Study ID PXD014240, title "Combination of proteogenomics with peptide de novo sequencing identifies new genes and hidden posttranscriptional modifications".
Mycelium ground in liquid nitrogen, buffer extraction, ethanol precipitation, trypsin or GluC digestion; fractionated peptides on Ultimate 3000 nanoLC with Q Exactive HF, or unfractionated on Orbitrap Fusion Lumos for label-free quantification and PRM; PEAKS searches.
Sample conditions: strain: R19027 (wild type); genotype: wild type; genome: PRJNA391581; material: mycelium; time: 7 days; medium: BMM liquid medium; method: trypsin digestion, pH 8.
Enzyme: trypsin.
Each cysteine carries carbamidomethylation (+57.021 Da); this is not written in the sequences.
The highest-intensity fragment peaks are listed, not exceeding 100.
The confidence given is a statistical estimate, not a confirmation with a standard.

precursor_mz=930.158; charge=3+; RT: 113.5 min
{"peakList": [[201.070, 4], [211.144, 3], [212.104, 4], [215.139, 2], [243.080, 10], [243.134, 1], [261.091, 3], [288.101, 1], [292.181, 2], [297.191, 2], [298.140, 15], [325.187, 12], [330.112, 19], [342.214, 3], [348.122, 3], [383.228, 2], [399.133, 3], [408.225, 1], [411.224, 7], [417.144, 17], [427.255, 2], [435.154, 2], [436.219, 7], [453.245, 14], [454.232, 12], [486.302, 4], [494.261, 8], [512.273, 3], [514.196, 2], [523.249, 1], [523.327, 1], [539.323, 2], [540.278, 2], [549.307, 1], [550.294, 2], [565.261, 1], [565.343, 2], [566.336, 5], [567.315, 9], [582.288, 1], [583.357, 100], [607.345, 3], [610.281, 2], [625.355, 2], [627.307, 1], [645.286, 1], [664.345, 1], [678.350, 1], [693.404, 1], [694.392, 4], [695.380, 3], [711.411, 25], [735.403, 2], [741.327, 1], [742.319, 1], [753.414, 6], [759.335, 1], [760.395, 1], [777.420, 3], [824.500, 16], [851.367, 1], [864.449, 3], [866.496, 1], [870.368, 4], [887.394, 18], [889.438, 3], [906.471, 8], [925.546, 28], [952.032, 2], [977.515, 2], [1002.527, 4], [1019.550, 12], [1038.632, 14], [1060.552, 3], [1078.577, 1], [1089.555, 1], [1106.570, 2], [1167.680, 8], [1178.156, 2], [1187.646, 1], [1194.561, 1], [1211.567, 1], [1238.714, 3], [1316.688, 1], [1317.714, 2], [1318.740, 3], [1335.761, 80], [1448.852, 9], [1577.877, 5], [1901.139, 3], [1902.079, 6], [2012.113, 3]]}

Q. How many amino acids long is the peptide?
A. The peptide is 25 residues long.

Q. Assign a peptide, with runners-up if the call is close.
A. [Acetyl]-SMSSPLNQPNLELPAEITLQPPLTR (99%)

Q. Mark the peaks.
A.
583.357  y5+
1335.761  y12+
925.546  y8+
711.411  y6+
330.112  b3-H2O+
887.394  b8+
417.144  b4-H2O+
824.500  y7+
298.140  internal PAE
453.245  internal PLNQ
1038.632  y9+
325.187  internal PLN
454.232  internal PNLE
243.080  b2-H2O+
567.315  internal PNLEL
1448.852  y13+
1167.680  y10+
411.224  internal ELPA
1902.079  y17+
1577.877  y14+
566.336  y5-NH3+
212.104  internal PN
870.368  b8-NH3+
694.392  y6-NH3+
486.302  y4+
348.122  b3+
2012.113  y18-H2O+
1238.714  y11+
211.144  internal PL
512.273  internal PAEIT
261.091  b2+
1318.740  y12-NH3+
292.181  y5++
514.196  b5-H2O+
215.139  internal IT
625.355  internal PAEITL
435.154  b4+
565.343  y5-H2O+
1211.567  b11+
693.404  y6-H2O+
759.335  b7+
742.319  b7-NH3+
664.345  internal PLNQPN
1194.561  b11-NH3+
741.327  b7-H2O+
645.286  b6+
243.134  internal LE

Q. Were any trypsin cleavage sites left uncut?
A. No missed sites.

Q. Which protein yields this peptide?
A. Carboxymethylenebutenolidase (SMACR_07279, A0A8S8ZN25), residues 2 to 26.

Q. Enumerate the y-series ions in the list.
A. y4, y5, y6, y7, y8, y9, y10, y11, y12, y13, y14 and y17.